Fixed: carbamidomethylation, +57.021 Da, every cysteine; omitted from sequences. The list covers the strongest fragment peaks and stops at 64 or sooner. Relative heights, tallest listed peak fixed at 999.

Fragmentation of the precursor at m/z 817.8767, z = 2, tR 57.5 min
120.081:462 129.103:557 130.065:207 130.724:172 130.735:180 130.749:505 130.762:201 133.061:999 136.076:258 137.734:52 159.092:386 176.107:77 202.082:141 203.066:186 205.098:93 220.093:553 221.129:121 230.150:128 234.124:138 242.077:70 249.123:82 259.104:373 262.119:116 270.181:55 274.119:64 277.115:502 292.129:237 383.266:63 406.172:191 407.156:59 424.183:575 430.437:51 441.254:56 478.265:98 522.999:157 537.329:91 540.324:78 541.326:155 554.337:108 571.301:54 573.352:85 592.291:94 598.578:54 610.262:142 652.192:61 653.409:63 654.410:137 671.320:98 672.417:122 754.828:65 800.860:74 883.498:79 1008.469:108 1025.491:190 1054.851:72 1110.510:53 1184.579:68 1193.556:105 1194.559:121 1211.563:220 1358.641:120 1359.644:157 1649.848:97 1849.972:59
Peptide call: FTKTQGSSTSWFGSN (0.99)
Modifications: none
Calculated monoisotopic mass: 1633.7372 Da
Error: +1.0 ppm
Share of listed intensity explained: 58%
Bonds covered: 7 of 14
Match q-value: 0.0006
Protein: Rho GTPase-activating protein 12 (ARHGAP12, Q8IWW6)
Organism: Homo sapiens
Peak identities:
  133.061 y1
  424.183 y4
  220.093 y2
  277.115 y3
  120.081 imm(F)
  159.092 imm(W)
  259.104 y3-18
  292.129 FGS internal
  1211.563 b11
  406.172 y4-18
  1025.491 b10
  203.066 y2-17
  1359.644 b12 13C
  610.262 y5
  202.082 y2-18
  230.150 TK internal
  1194.559 b11-18 13C
  221.129 a2
  1358.641 b12
  1008.469 b10-17
  1193.556 b11-18
  478.265 b4
  205.098 FG internal
  249.123 b2
  274.119 SW internal
  407.156 y4-17

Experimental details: Source species: Homo sapiens. Conditions of this sample: strain: Fibro-iPSC; material: cells; treatment: untreated; extract: MHC class I immunoprecipitation (W6/32). The peptides were not produced by a protease digestion step. MS instrument: Q Exactive HF.